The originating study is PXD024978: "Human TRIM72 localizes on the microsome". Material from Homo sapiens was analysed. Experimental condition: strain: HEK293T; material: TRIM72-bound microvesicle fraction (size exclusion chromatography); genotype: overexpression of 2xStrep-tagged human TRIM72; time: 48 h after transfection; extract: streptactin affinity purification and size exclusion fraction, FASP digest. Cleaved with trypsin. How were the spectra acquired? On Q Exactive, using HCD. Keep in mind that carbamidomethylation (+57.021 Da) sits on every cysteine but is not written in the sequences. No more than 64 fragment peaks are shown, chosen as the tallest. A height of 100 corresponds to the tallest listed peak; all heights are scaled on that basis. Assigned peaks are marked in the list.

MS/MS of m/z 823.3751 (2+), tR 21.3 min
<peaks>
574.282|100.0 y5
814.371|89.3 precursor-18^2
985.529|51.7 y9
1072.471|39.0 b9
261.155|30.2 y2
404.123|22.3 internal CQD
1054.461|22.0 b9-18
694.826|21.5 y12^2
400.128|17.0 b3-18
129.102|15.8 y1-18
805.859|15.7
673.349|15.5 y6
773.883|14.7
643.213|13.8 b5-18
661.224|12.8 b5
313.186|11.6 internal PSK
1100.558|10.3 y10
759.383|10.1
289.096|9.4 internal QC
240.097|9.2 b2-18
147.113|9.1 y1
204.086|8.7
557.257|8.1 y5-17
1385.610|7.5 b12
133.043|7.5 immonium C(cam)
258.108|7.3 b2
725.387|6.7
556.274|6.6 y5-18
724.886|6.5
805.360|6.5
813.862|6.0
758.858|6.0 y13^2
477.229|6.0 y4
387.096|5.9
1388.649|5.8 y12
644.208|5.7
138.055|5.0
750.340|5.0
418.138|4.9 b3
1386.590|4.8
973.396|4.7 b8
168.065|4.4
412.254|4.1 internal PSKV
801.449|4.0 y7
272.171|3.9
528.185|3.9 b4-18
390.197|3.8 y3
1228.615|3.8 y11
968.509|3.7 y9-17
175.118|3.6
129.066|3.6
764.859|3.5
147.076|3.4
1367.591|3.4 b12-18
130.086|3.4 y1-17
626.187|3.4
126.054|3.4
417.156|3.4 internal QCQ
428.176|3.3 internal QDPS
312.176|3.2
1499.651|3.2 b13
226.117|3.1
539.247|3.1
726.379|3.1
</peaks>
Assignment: EQCQDPSKVPSENK (confident)
Mods: only the fixed ones; From protein: Nicastrin (NCSTN, Q92542); Organism: Homo sapiens; Observed mass: 1644.736 Da; Residues the ladder does not order: P6-S7